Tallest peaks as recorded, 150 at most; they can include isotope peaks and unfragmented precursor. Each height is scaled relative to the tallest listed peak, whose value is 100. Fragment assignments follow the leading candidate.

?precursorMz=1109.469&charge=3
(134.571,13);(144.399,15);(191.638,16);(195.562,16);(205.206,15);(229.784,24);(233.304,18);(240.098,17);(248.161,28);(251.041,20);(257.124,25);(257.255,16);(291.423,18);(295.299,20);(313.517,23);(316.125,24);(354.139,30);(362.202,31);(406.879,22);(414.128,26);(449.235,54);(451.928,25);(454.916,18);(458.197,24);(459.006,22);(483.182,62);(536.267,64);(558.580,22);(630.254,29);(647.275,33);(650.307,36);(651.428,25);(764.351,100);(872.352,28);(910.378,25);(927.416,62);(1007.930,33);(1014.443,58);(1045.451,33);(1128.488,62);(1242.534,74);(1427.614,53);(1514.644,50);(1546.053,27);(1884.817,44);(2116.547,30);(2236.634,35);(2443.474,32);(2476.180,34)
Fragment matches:
m/z 240.10: b2-NH3
m/z 248.16: y2
m/z 257.12: b2
m/z 316.13: int NNS
m/z 354.14: b3-NH3
m/z 362.20: y3
m/z 449.24: y4
m/z 483.18: b4-NH3
m/z 536.27: y5
m/z 630.25: b5-NH3
m/z 647.28: b5
m/z 650.31: y6
m/z 764.35: y7
m/z 872.35: b7-H2O
m/z 927.42: y8
m/z 1007.93: y19-NH3++
m/z 1014.44: y9
m/z 1128.49: y10
m/z 1242.53: y11
m/z 1427.61: y13
m/z 1514.64: y14
m/z 1884.82: y18
Top hit: QQNEFQDYGQGFGGQQSGQNNSYNNSSNTK
Confidence: confident, 99%
Formula: C136H196N44O55 | Theoretical neutral mass: 3325.3893 Da | Matched intensity: 62% | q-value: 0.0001 | Precursor neutral mass: 3325.385 Da | Order not shown by the fragments: N3-F5, Q6-F12, G13-Q16, G18-Q19, T29-K30

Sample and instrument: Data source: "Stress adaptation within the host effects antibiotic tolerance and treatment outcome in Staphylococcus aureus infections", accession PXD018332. Sample: Staphylococcus aureus. Experimental condition: extract: insoluble protein fraction, trypsin digest. Enzyme: trypsin. The peptides were measured on Q Exactive.